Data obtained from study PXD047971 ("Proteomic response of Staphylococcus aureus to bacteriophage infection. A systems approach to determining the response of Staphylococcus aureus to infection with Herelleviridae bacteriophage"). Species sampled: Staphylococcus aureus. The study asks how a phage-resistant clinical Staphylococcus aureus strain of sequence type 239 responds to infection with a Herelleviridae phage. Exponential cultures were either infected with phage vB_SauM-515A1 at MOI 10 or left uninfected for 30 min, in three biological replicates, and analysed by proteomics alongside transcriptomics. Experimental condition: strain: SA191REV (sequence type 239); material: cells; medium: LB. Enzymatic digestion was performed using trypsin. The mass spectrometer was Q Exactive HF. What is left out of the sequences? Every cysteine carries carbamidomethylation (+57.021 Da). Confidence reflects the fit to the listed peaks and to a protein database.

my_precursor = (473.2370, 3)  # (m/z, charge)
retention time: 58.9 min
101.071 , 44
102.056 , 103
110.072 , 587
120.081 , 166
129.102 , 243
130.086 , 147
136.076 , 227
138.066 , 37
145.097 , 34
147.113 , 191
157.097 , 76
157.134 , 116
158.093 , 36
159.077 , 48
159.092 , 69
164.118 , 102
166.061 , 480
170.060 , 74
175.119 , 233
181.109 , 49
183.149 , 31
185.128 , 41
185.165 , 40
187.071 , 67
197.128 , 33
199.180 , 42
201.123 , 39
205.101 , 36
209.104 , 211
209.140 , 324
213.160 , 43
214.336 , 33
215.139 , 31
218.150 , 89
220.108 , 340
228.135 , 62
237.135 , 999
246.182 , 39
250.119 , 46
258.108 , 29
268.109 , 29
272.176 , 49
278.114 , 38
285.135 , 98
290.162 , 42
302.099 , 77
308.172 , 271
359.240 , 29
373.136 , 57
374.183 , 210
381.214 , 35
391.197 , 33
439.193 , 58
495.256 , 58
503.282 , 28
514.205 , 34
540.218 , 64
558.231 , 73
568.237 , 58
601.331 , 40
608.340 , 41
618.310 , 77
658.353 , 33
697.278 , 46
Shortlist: {"HVSDEELINYAK": "99%"}
Mods: none
Matched intensity: 47%
Bond coverage: 9 of 11
Order not fixed by the main ion series: H1-V2, S3-D4
Ion assignments: 102.056 imm E, 110.072 imm H, 129.102 y1-H2O, 130.086 y1-NH3, 136.076 imm Y, 147.113 y1, 201.123 y2-NH3, 209.140 a2, 218.150 y2, 228.135 int. IN, 237.135 b2, 250.119 int. NY-CO, 278.114 int. NY, 381.214 y3, 391.197 int. INY, 439.193 b4, 495.256 y4, 568.237 b5, 608.340 y5, 697.278 b6